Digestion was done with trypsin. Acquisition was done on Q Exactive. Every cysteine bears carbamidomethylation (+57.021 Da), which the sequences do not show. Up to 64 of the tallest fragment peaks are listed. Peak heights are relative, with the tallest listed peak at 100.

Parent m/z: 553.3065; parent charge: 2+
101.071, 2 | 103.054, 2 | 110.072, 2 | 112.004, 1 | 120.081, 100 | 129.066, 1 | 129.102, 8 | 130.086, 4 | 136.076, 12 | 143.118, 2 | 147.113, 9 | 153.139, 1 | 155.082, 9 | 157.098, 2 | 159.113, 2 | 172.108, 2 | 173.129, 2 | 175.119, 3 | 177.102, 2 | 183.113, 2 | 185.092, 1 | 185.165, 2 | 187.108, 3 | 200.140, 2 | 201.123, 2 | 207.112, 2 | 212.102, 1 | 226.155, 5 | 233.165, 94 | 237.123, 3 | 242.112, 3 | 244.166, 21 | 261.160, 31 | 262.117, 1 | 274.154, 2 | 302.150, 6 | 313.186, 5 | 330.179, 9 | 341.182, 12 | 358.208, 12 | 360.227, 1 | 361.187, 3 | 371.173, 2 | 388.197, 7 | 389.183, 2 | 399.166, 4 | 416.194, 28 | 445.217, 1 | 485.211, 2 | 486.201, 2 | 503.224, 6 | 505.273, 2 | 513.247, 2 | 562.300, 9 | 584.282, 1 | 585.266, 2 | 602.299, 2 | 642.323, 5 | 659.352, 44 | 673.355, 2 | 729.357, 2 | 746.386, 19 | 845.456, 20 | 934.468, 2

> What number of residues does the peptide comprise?
The peptide is 10 residues long.

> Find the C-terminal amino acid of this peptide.
Lysine, K.

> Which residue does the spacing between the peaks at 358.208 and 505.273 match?
The spacing of 147.065 matches phenylalanine (F), whose residue mass is 147.068.

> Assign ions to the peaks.
y1 = 147.113 | y2 = 244.166 | y3 = 358.208 | y4 = 505.273 | y5 = 562.300 | y6 = 659.352 | y6^2 = 330.179 | y7 = 746.386 | y8 = 845.456 | b2 = 261.160 | b3 = 360.227 | y1-18 = 129.102 | y1-17 = 130.086 | y2-18 = 226.155 | y3-17 = 341.182 | y6-17 = 642.323 | y7-17 = 729.357 | a2 = 233.165 | internal PG = 155.082 | internal SP-28 = 157.098 | internal VS-28 = 159.113 | internal SP = 185.092 | internal VS = 187.108 | internal NP = 212.102 | internal SPG = 242.112 | internal FN = 262.117 | internal PGF = 302.150 | internal SPGF = 389.183 | internal PGFN = 416.194 | internal PGFNP = 513.247 | imm F = 120.081

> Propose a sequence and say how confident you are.
1. FIVSPGFNPK: 0.99

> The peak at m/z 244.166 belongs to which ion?
The signal at m/z 244.166 corresponds to y2, namely the last 2 residues (PK), charge 1+.